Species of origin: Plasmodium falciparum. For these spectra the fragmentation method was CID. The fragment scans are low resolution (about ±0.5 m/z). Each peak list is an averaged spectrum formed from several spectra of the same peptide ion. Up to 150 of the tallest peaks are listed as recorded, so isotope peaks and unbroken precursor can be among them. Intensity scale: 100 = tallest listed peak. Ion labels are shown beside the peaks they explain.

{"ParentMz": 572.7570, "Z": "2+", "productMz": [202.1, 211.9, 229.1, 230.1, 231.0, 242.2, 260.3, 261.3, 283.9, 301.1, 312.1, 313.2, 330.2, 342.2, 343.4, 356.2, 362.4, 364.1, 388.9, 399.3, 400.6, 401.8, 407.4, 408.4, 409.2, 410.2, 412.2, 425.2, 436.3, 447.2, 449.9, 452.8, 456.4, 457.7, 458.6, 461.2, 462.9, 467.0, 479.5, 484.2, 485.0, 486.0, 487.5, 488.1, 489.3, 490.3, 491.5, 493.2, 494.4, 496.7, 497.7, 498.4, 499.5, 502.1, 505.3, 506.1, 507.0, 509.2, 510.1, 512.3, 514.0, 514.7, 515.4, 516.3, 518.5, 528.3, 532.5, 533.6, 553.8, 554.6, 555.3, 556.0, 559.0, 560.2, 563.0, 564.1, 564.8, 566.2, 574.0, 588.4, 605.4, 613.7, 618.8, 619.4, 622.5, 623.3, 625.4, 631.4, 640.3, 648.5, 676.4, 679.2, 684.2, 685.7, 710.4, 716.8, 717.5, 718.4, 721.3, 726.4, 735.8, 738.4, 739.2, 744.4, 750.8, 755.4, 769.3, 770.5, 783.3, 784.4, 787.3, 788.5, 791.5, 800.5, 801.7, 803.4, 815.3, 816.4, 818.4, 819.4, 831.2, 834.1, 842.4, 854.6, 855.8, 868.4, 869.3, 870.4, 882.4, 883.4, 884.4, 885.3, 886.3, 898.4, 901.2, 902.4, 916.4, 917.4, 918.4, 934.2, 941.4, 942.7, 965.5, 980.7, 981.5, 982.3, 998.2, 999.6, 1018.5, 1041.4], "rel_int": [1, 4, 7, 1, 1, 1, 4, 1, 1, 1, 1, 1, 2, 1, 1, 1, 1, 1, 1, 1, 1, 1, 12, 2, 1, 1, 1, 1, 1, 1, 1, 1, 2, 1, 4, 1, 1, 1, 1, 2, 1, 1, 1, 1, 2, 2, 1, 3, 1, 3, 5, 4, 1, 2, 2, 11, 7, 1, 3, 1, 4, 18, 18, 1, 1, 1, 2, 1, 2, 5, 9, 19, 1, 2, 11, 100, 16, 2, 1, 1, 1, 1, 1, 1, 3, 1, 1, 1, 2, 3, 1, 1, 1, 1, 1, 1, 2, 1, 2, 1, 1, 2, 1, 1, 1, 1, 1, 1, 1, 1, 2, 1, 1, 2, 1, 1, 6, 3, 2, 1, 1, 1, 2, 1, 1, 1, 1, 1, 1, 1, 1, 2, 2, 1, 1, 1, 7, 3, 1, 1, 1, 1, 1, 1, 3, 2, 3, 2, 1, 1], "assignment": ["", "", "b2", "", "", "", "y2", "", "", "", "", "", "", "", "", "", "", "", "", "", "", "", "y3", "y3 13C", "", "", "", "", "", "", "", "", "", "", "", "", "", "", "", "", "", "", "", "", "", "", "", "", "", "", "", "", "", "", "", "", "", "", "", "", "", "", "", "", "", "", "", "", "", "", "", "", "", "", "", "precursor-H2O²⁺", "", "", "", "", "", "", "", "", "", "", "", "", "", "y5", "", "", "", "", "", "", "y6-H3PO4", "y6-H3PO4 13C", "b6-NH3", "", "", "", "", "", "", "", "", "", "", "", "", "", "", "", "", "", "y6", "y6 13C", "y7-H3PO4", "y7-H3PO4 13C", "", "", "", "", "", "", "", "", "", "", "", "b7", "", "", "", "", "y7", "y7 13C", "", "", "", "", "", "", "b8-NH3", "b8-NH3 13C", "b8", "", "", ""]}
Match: NNTS[Phospho]QIM[Oxidation]IK (very strong, 98%)